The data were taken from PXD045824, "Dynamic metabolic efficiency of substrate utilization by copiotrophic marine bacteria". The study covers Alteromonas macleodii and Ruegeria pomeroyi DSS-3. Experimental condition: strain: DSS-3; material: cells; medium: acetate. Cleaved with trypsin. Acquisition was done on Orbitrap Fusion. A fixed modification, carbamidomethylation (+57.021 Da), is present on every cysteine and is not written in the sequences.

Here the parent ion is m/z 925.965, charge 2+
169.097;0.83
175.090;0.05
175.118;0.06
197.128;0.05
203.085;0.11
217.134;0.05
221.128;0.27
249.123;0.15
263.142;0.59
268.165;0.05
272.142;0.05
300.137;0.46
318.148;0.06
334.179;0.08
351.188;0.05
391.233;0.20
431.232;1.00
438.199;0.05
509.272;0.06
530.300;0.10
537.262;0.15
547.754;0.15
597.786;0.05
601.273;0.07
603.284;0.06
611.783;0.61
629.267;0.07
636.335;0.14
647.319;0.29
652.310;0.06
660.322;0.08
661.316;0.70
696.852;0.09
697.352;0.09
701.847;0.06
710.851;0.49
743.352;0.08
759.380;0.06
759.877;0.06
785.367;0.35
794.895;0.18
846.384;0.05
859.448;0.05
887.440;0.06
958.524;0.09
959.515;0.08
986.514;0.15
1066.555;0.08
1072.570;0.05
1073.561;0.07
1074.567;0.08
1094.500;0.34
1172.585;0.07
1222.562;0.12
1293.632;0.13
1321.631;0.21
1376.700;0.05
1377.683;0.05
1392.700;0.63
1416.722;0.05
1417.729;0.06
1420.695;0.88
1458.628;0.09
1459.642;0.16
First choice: TFADGHRPPDQVVPAML
Chance of being right: 0.99
Modifications: none; Theoretical neutral mass: 1849.9145 Da; Cleavages seen: 9 of 16; Protein: D-isomer specific 2-hydroxyacid dehydrogenase family protein (SPO0632, Q5LVR8); Position in protein: 312-328
Assignments:
169.097;0.83 internal-PA
175.090;0.05 internal-AM-CO
175.118;0.06 none
197.128;0.05 internal-VP
203.085;0.11 internal-AM
217.134;0.05 none
221.128;0.27 a2+
249.123;0.15 b2+
263.142;0.59 y2+
268.165;0.05 internal-VPA
272.142;0.05 none
300.137;0.46 internal-PAM
318.148;0.06 none
334.179;0.08 y3+
351.188;0.05 internal-GHR
391.233;0.20 none
431.232;1.00 y4+
438.199;0.05 internal-PPDQ
509.272;0.06 none
530.300;0.10 y5+
537.262;0.15 internal-PPDQV
547.754;0.15 b10++
597.786;0.05 none
601.273;0.07 a6+
603.284;0.06 none
611.783;0.61 b11++
629.267;0.07 b6+
636.335;0.14 internal-PPDQVV
647.319;0.29 none
652.310;0.06 b12-H2O++
660.322;0.08 none
661.316;0.70 b12++
696.852;0.09 none
697.352;0.09 none
701.847;0.06 b13-H2O++
710.851;0.49 b13++
743.352;0.08 none
759.380;0.06 b14++
759.877;0.06 b14++ isotope
785.367;0.35 b7+
794.895;0.18 b15++
846.384;0.05 none
859.448;0.05 none
887.440;0.06 none
958.524;0.09 none
959.515;0.08 none
986.514;0.15 none
1066.555;0.08 y10+
1072.570;0.05 none
1073.561;0.07 none
1074.567;0.08 none
1094.500;0.34 b10+
1172.585;0.07 none
1222.562;0.12 b11+
1293.632;0.13 a12+
1321.631;0.21 b12+
1376.700;0.05 none
1377.683;0.05 none
1392.700;0.63 a13+
1416.722;0.05 none
1417.729;0.06 none
1420.695;0.88 b13+
1458.628;0.09 none
1459.642;0.16 none